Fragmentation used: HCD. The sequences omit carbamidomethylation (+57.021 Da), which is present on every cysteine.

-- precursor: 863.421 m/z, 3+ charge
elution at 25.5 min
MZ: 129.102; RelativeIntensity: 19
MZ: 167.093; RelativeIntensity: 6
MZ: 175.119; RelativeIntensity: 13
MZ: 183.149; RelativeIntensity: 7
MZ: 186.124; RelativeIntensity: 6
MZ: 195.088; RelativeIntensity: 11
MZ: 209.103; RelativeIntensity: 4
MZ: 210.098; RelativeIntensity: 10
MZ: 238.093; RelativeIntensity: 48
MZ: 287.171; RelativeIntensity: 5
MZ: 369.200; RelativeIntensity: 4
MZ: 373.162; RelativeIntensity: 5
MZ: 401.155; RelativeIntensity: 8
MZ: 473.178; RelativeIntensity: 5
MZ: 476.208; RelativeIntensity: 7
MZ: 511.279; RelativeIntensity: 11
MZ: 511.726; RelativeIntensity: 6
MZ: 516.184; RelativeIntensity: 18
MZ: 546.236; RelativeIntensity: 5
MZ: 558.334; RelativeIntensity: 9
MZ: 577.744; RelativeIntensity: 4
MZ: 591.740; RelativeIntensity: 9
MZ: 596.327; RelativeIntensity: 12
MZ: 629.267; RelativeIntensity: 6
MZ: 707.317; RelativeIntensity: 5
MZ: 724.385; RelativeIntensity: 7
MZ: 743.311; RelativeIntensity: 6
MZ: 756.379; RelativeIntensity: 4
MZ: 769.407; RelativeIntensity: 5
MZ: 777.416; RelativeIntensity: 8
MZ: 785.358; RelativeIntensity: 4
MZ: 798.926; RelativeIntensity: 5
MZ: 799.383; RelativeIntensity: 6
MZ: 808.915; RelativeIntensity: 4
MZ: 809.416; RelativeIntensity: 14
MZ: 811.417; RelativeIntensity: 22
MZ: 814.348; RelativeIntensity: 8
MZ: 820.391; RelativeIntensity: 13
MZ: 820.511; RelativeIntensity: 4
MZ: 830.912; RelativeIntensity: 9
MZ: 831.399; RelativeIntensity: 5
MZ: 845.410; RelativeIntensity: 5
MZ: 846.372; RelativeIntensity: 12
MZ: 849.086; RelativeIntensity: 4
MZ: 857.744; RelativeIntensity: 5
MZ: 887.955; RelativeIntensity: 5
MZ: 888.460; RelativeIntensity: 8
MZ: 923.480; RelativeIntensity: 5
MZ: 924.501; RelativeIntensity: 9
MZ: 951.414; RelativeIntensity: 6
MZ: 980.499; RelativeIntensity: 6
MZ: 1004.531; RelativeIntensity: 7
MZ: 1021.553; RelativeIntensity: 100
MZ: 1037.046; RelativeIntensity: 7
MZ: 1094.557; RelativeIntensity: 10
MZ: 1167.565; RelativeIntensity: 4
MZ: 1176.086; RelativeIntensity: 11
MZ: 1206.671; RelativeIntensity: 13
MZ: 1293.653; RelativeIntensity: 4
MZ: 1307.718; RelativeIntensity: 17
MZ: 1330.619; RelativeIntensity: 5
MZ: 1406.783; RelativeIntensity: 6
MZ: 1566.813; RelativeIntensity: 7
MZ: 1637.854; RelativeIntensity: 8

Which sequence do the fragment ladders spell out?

The precursor is at m/z 863.421, its charge is 3+, and its neutral mass is 2587.241 Da.

Start at 19.018 (water plus a proton) and follow the y series from the C-terminus:
y1 175.119: +156.101 = R
y3 369.200: +194.081 = a gap that fits G + H (order open)
y(n) 596.327: +227.127 = a gap that fits A + R, or L/I + N, or Q + V (order open)
y(n) 724.385: +128.058 = Q
y(n) 811.417: +87.032 = S
y(n) 924.501: +113.084 = L/I
y(n) 1021.553: +97.052 = P
y(n) 1206.671: +185.118 = a gap that fits G + K (order open)
y(n) 1307.718: +101.047 = T
y(n) 1406.783: +99.065 = V
y(n) 1566.813: +160.030 = C(+57.02)
y(n) 1637.854: +71.041 = A
Interval from the last y ion to the full peptide (MH+): 950.39 = a stretch of undetermined residues

b-ion series, N-terminus onward, starting at 1.007 (a proton):
b(n) 238.093: +237.086 = a stretch of undetermined residues
b(n) 401.155: +163.062 = Y
b(n) 516.184: +115.029 = D
b(n) 629.267: +113.083 = L/I
b(n) 743.311: +114.044 = N
b(n) 814.348: +71.037 = A
b(n) 951.414: +137.066 = H

Combined: [gap 237.086]YDLNAHACVT[gap 185.118]PLSQ[gap 227.127][gap 194.081]R. These steps give only the mass of each gap. I and L are not distinguished.

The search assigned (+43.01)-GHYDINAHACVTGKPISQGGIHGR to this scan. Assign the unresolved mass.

237.086 Da is (+43.01)-GH, whose residues add up to 237.086.
185.118 Da is GK, whose residues add up to 185.116.
227.127 Da is GGI, whose residues add up to 227.127.
194.081 Da is HG, whose residues add up to 194.080.
Peptide mass: 2587.246 Da (calculated).

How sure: very high
Annotated peaks: 175.119 -> y1, 369.200 -> y3, 596.327 -> y6, 724.385 -> y7, 811.417 -> y8, 924.501 -> y9, 1021.553 -> y10, 511.279 -> y10^2, 1206.671 -> y12, 1307.718 -> y13, 1406.783 -> y14, 1566.813 -> y15, 1637.854 -> y16, 887.955 -> y17^2, 923.480 -> y18^2, 980.499 -> y19^2, 1037.046 -> y20^2, 1094.557 -> y21^2, 1176.086 -> y22^2, 238.093 -> b2, 401.155 -> b3, 516.184 -> b4, 629.267 -> b5, 743.311 -> b6, 814.348 -> b7, 951.414 -> b8, 476.208 -> b8^2, 511.726 -> b9^2, 591.740 -> b10^2, 1004.531 -> y10-NH3, 1167.565 -> y22-NH3^2, 210.098 -> a2, 373.162 -> a3, 857.744 -> precursor-NH3^3, 167.093 -> internal HG-CO, 186.124 -> internal GK, 195.088 -> internal HG, 209.103 -> internal AH, 287.171 -> internal TGK, 888.460 -> y17^2 iso1